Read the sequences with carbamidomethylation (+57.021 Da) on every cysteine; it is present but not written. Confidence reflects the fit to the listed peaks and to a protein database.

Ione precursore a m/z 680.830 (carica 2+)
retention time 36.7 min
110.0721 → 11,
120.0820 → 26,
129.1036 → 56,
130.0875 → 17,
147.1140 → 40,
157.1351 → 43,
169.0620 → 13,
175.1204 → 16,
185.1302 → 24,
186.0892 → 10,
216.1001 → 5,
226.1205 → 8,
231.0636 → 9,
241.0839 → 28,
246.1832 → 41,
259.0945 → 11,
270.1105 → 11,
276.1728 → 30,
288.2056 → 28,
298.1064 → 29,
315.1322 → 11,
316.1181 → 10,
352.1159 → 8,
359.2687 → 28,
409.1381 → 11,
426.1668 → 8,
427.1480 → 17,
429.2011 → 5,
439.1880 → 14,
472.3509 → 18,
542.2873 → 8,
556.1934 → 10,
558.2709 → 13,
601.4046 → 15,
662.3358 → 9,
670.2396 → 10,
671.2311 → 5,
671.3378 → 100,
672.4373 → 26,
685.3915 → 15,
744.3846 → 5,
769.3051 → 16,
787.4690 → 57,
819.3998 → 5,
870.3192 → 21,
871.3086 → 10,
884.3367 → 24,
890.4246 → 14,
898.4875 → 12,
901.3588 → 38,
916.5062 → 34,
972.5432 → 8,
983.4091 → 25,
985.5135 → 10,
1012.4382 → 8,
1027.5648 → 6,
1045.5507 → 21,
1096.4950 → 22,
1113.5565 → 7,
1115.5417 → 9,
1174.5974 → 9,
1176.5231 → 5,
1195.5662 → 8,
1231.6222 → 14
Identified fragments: 671.34 is parent-H2O^2 | 787.47 is y7 | 129.10 is y1-H2O | 246.18 is y2 | 147.11 is y1 | 916.51 is y8 | 298.11 is b3-NH3 | 359.27 is y3 | 241.08 is int EE-H2O | 672.44 is y6 | 983.41 is b9-H2O | 1096.50 is b10-H2O | 870.32 is b8-H2O | 1045.55 is y9 | 472.35 is y4 | 130.09 is y1-NH3 | 427.15 is b4-NH3 | 601.40 is y5 | 1231.62 is y11 | 169.06 is b2-NH3 | 898.49 is y8-H2O | 315.13 is b3 | 259.09 is int EE | 670.24 is b6-H2O | 186.09 is b2 | 556.19 is b5-NH3 | 316.12 is int GEE | 871.31 is b8-NH3 | 1174.60 is y10 | 426.17 is b4-H2O | 1195.57 is b11-H2O | 429.20 is int DAEI
Candidate sequences: {"QGEEEDAEIIVK at M+1": 0.90}
Mods: none
Formula: C57H94N14O24
Observed mass: 1359.645 Da (M+1 peak)
Residues whose order the peaks leave open: none

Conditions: The analysed material came from Homo sapiens. The enzyme used for digestion was trypsin. MS2 fragmentation method: HCD.